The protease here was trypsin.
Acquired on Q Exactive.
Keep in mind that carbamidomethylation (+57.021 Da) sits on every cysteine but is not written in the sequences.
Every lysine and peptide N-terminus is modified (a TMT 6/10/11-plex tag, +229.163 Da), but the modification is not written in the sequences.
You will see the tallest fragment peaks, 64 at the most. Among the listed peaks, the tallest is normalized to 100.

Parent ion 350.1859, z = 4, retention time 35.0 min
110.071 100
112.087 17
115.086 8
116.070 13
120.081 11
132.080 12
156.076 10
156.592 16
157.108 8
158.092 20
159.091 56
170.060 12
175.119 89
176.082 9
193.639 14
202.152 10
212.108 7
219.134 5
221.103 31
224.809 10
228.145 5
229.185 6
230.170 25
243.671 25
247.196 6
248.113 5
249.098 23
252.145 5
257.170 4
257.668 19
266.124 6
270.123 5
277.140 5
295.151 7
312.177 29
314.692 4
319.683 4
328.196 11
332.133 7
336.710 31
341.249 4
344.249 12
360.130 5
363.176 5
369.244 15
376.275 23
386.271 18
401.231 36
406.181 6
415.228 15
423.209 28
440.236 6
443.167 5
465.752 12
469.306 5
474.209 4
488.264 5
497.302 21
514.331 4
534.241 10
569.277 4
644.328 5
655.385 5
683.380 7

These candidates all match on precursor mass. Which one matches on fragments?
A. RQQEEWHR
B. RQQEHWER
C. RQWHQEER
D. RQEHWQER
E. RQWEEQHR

RQWEEQHR, listed as E.

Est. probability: 99%
Peak labels: 110.071 imm(H), 112.087 imm(R-NH3), 156.592 y2++, 157.108 y1-H2O, 158.092 y1-NH3, 159.091 imm(W), 175.119 y1, 193.639 b1++, 212.108 y3-NH3++, 230.170 whole tag, 257.668 b2++, 266.124 int(QH), 295.151 y2-NH3, 312.177 y2, 386.271 b1, 415.228 b4++, 423.209 y3-NH3, 440.236 y3, 497.302 b2-NH3, 514.331 b2, 569.277 y4, 683.380 b3-NH3